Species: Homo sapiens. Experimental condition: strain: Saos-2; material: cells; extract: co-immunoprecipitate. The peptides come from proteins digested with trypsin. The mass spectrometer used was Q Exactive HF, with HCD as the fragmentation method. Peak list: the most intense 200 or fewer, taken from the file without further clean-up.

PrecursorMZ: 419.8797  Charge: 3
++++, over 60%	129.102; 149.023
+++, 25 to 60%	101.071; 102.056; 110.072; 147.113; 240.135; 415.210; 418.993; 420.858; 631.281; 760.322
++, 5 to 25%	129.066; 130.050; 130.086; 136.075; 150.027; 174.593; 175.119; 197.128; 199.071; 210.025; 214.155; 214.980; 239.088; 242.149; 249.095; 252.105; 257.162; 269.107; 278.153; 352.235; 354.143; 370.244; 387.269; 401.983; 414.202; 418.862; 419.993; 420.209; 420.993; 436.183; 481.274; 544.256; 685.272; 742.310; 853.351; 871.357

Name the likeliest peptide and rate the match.
KQIQESEHMK [99%]

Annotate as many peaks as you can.
101.071 immonium Q
102.056 immonium E
110.072 immonium H
129.102 y1-H2O
130.086 y1-NH3
147.113 y1
214.155 int(QI-CO)
240.135 b2-NH3
242.149 int(QI)
257.162 b2
269.107 int(HM)
278.153 y2
352.235 b3-H2O
354.143 int(SEH)
370.244 b3
414.202 precursor-NH3^3
415.210 y3
436.183 y7-NH3^2
481.274 b4-NH3
544.256 y4
631.281 y5
742.310 y6-H2O
760.322 y6
871.357 y7-NH3

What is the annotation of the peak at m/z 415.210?
m/z 415.210 is labelled y3, which refers to the last 3 residues (HMK), charge 1+.

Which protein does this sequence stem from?
Myosin light chain kinase, smooth muscle (MYLK, Q15746), residues 1276 to 1285.

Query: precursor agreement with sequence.
theoretical_mz=419.8801; error=-0.8 ppm.